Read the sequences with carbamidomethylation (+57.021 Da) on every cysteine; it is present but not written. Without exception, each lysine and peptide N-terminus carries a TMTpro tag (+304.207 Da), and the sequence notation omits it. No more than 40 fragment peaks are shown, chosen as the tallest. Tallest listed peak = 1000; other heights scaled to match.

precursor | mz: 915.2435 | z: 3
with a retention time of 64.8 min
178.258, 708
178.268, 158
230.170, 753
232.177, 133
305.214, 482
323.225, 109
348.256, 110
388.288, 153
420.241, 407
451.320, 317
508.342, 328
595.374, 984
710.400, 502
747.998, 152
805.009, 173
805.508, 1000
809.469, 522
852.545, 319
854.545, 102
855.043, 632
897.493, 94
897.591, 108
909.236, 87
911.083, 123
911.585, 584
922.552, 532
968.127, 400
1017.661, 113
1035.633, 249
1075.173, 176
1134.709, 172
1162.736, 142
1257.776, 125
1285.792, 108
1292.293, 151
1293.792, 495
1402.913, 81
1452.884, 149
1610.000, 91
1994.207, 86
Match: DKPLKDVIIVDSGK (99%)
Formula: C100[13C]28H219N21[15N]8O34 | Mass error: +3.1 ppm | Explained intensity: 68% | Bonds covered: 11 of 13 | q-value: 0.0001 | Source protein: Peptidyl-prolyl cis-trans isomerase B (Ppib, P24369) | Position in protein: 191-204 | Organism: Mus musculus
Annotation:
305.214,intact tag
420.241,b1
451.320,y1
508.342,y2
595.374,y3
710.400,y4
747.998,b5++
805.508,b6++
809.469,y5
852.545,b2
855.043,b7++
909.236,prec-H2O+++
911.585,b8++
922.552,y6
968.127,b9++
1017.661,b10++
1035.633,y7
1075.173,b11++
1134.709,y8
1162.736,y13++
1610.000,b6

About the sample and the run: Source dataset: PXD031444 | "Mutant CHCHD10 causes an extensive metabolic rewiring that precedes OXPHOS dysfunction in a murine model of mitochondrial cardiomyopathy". organism=Mus musculus. The sample: material: heart. enzyme=trypsin. For these measurements the instrument was Orbitrap Fusion Lumos and fragmentation was done by HCD.